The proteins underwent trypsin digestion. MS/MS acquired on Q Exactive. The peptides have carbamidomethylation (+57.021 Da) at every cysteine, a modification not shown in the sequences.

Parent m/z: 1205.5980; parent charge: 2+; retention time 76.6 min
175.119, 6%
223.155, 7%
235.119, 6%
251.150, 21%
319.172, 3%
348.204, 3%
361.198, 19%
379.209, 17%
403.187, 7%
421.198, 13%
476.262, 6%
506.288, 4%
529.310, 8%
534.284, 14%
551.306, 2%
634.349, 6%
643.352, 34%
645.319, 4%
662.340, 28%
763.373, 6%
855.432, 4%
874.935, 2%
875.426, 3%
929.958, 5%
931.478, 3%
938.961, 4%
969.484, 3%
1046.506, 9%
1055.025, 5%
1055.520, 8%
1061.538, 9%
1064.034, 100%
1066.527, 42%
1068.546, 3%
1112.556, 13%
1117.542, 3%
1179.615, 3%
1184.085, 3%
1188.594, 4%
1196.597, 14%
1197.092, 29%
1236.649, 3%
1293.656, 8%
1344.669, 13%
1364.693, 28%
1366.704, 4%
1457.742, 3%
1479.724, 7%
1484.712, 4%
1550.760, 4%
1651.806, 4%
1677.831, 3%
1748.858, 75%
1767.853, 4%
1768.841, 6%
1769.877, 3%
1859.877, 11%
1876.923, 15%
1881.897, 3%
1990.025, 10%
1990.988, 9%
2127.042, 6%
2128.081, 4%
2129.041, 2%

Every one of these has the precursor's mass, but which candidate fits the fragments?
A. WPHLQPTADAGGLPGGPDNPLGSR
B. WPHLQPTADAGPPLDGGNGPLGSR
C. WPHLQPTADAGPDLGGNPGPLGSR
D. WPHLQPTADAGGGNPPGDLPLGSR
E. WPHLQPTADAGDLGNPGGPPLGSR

Result: A, WPHLQPTADAGGLPGGPDNPLGSR.

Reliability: very strong
Ion assignments:
m/z 175.119: y(1)
m/z 223.155: int. HL-CO
m/z 235.119: int. PH
m/z 251.150: int. HL
m/z 319.172: y(3)
m/z 348.204: int. PHL
m/z 379.209: int. HLQ
m/z 403.187: b(3)-H2O
m/z 421.198: b(3)
m/z 476.262: int. PHLQ
m/z 506.288: a(4)
m/z 529.310: y(5)
m/z 534.284: b(4)
m/z 634.349: a(5)
m/z 643.352: y(6)
m/z 645.319: b(5)-NH3
m/z 662.340: b(5)
m/z 855.432: y(8)
m/z 874.935: y(19)²⁺
m/z 875.426: b(18)-H2O²⁺
m/z 929.958: y(20)-H2O²⁺
m/z 931.478: b(8)
m/z 938.961: y(20)²⁺
m/z 969.484: y(10)
m/z 1046.506: b(9)
m/z 1055.025: y(22)-H2O²⁺
m/z 1055.520: y(22)-NH3²⁺
m/z 1064.034: y(22)²⁺
m/z 1066.527: y(11)
m/z 1112.556: y(23)²⁺
m/z 1117.542: b(10)
m/z 1179.615: y(12)
m/z 1196.597: parent-H2O²⁺
m/z 1197.092: parent-NH3²⁺
m/z 1293.656: y(14)
m/z 1344.669: b(13)
m/z 1364.693: y(15)
m/z 1479.724: y(16)
m/z 1550.760: y(17)
m/z 1651.806: y(18)
m/z 1748.858: y(19)
m/z 1767.853: b(18)
m/z 1859.877: y(20)-NH3
m/z 1876.923: y(20)
m/z 1881.897: b(19)
m/z 2127.042: y(22)